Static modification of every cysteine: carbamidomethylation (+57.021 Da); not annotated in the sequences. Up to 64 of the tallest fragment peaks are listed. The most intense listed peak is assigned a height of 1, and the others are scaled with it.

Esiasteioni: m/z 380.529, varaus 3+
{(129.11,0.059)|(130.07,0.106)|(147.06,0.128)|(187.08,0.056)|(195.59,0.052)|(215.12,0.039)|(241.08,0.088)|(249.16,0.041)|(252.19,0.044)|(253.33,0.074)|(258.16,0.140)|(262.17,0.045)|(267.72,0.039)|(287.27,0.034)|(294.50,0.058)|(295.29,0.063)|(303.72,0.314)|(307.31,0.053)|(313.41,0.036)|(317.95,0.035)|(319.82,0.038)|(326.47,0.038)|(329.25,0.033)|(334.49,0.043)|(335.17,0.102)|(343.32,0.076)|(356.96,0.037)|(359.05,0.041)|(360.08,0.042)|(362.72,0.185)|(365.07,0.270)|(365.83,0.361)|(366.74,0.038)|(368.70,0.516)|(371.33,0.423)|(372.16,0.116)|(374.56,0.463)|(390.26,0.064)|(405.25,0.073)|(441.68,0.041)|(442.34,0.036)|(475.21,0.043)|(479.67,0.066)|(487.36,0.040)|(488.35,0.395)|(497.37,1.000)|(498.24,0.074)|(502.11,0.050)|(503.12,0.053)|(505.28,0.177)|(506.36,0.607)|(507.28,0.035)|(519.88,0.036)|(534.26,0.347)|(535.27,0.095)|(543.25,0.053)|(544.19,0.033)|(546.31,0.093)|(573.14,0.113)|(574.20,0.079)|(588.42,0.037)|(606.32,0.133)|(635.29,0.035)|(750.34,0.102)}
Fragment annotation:
- y1, 147.06
- y2, 262.17
- y3, 390.26
- y4, 505.28
- y4(2+), 253.33
- y5, 606.32
- y5(2+), 303.72
- y7(2+), 441.68
- y8(2+), 519.88
- b2, 258.16
- b3, 405.25
- b4, 534.26
- b4(2+), 267.72
- b5, 635.29
- b6, 750.34
- b8(2+), 497.37
- y1-18, 129.11
- b2-17, 241.08
- b8-18(2+), 488.35
- y1-17 or b2(2+), 130.07
- prec-18(3+), 374.56
- b4 isotope, 535.27
Ranked matches:
  TRFETDKDK (confident)
Calculated mass: 1138.5619 Da | Matched intensity: 48% | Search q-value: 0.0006 | Organism: Mycobacterium tuberculosis | Stretches of unproven order: none

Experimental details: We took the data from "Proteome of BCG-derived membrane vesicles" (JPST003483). Sample from Mycobacterium tuberculosis variant bovis BCG. Sample details: strain: BCG; material: membrane vesicles; extract: SDS-PAGE in-gel tryptic digest. Proteins were digested with trypsin. Mass spectrometer: LTQ Orbitrap Velos Pro. Expect fragment mass errors of up to 0.5 m/z.